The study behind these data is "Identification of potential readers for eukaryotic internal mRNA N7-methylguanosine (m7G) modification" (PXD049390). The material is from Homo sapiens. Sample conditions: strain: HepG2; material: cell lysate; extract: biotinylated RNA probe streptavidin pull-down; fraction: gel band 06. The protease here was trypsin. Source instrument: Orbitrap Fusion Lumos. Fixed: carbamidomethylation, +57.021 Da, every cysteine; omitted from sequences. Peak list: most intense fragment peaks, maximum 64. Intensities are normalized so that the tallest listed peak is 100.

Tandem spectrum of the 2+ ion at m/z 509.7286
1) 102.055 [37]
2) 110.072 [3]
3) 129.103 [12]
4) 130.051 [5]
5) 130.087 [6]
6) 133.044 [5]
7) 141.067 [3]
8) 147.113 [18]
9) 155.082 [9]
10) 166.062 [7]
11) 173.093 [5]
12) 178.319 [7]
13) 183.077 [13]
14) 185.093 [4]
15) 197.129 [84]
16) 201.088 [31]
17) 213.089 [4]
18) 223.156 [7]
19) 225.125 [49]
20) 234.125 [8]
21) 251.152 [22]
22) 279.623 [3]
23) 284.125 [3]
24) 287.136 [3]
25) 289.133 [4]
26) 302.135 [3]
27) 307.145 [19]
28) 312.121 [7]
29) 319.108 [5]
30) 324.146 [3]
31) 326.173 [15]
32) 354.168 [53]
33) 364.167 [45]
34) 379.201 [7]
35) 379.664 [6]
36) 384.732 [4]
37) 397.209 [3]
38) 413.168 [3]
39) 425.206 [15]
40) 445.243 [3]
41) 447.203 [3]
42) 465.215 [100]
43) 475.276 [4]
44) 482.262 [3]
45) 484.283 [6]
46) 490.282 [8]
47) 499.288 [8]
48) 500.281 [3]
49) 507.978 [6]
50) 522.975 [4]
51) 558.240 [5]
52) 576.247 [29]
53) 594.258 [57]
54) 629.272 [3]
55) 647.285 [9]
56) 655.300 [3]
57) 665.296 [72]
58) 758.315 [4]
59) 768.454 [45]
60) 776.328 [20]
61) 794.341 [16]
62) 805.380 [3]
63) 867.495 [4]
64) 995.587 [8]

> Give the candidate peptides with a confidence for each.
(pyro)-QLEAETGCK 0.99

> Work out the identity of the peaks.
- y4, 465.22
- a2, 197.13
- y6, 665.30
- y5, 594.26
- b3, 354.17
- b2, 225.13
- y3, 364.17
- E immonium, 102.06
- internal EA, 201.09
- y5-H2O, 576.25
- y7-H2O, 776.33
- y2, 307.15
- y1, 147.11
- y7, 794.34
- a3, 326.17
- b4, 425.21
- internal EA-H2O, 183.08
- y1-H2O, 129.10
- y6-H2O, 647.29
- y1-NH3, 130.09
- C(cam) immonium, 133.04
- internal EA-CO, 173.09
- internal TGC, 319.11
- y2-H2O, 289.13
- a4, 397.21
- internal AET-H2O, 284.13
- y4-H2O, 447.20
- internal AET, 302.14
- y6-H2O²⁺, 324.15
- b6, 655.30

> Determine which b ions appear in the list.
b2, b3, b4 and b6.

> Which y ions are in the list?
y1, y2, y3, y4, y5, y6 and y7.